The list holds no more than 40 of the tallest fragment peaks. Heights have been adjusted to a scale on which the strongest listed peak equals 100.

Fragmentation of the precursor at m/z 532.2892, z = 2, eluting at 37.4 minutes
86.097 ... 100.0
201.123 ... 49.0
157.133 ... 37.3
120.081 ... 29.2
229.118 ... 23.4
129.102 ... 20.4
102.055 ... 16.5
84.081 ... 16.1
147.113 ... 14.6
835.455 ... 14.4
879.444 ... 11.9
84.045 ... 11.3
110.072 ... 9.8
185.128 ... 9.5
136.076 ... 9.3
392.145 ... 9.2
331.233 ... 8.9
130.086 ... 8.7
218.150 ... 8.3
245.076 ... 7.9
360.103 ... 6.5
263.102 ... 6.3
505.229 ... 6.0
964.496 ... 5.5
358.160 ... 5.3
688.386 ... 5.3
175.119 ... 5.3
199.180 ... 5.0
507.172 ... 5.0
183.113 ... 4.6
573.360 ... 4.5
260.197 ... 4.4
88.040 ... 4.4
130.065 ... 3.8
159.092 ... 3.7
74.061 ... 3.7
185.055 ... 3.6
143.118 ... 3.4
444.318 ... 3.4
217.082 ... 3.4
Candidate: VEFDELLAK, probability 99%
Mods: none; Elemental formula: C49H78N10O16; Monoisotopic mass: 1062.5597 Da; Share of listed intensity explained: 84%; Cleavages seen: 8 of 8; Source protein: 2-hydroxyacid dehydrogenase (RIL182_03863, A0AAQ2UFW5); Residues: 189-197; Order not shown by the fragments: none
Interpreted peaks:
84.045  immonium E-18
84.081  immonium K-17
86.097  immonium L/I
88.040  immonium D
102.055  immonium E
120.081  immonium F
129.102  y1-18
130.086  y1-17
147.113  y1
157.133  int LA-28
185.128  int LA
201.123  a2
217.082  int DE-28
218.150  y2
229.118  b2
245.076  int DE
263.102  int FD
331.233  y3
358.160  int DEL
392.145  int EFD
444.318  y4
505.229  int FDEL
573.360  y5
688.386  y6
835.455  y7
964.496  y8

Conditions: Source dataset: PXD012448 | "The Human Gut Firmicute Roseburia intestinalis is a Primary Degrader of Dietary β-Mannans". The sample comes from Roseburia intestinalis L1-82. Sample details: strain: L1-82; genome: PRJNA30005; medium: YCFA with 0.5% glucose; time: mid-exponential phase. Digestion of the proteins employed trypsin. Spectra from Q Exactive, fragmentation method HCD.